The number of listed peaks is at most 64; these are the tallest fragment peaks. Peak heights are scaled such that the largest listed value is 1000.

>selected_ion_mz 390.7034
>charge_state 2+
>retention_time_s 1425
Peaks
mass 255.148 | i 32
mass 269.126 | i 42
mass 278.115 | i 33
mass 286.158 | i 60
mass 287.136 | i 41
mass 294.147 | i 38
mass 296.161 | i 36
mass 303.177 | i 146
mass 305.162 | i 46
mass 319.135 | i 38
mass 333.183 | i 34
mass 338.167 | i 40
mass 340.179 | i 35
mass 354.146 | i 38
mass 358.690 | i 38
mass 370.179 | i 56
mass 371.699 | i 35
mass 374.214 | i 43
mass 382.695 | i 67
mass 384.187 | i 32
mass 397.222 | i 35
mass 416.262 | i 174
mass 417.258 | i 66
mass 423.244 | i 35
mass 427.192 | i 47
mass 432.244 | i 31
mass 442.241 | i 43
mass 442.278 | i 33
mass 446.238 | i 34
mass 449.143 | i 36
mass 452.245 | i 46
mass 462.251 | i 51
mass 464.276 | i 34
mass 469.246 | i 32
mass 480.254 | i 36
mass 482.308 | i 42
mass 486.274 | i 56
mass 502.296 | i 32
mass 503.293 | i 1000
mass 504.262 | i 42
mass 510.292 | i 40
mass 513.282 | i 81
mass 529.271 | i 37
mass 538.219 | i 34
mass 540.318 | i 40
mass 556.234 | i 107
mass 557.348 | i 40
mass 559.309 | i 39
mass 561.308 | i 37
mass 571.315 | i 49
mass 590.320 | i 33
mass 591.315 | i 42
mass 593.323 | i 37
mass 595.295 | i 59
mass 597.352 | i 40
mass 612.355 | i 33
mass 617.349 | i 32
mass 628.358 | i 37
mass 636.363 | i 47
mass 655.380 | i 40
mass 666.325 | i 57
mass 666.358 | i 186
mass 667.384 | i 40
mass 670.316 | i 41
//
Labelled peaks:
| m/z | ion |
|---|---|
| 303.177 | y2 |
| 416.262 | y3 |
| 503.293 | y4 |
| 666.358 | y5 |
| 278.115 | b3 |
| 486.274 | y4-NH3 |
Likeliest peptide: GGYSLQR (95%)
Mods: none; Elemental formula: C33H53N11O11; Mass error: -0.5 ppm; Share of listed intensity explained: 39%; Bonds covered: 4 of 6; Order not fixed by the main ion series: Q6-R7

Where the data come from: The sample comes from Phocaeicola dorei CL02T00C15. Sample details: strain: CL02T00C15; medium: SAB+ broth. The proteins were cleaved with trypsin. The instrument in this experiment was timsTOF Pro.